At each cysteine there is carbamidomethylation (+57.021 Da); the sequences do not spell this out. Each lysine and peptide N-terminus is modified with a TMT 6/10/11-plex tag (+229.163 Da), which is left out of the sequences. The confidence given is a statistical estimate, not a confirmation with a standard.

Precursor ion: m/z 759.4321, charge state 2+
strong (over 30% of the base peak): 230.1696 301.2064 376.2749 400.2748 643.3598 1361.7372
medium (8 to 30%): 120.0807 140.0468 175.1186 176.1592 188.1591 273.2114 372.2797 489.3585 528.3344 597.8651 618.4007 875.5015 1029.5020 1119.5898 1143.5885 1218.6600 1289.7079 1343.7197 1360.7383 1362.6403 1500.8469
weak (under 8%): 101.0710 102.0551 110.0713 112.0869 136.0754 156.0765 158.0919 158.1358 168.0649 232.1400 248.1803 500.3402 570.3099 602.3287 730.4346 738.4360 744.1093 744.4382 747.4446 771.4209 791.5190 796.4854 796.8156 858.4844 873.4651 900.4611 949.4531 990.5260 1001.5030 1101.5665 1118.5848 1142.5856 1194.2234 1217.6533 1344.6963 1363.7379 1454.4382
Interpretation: AVQDQEEIK
Confidence in the match: 99%
Competing matches: none found
Error: -0.4 ppm
Bond coverage: 8 of 8
Source protein: glutamine--fructose-6-phosphate transaminase (isomerizing) (NEMVEDRAFT_v1g175439, A7SXV0)
Residues: 64-72
Organism: Nematostella vectensis
Order not fixed by the main ion series: none
Fragment assignments:
101.07 Q immonium
102.06 E immonium
230.17 whole tag
273.21 a1
301.21 b1
372.28 a2
376.27 y1
400.27 b2
489.36 y2
500.34 a3
528.33 b3
618.40 y3
643.36 b4
747.44 y4
771.42 b5
875.50 y5
900.46 b6
990.53 y6
1001.50 a7
1029.50 b7
1101.57 y7-NH3
1118.58 y7
1142.59 b8
1217.65 y8

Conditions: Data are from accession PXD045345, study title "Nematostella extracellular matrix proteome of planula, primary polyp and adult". Sample from Nematostella vectensis. The sample: material: decellularized mesoglea (extracellular matrix). Enzyme used for proteolysis: trypsin. Instrument = Q Exactive.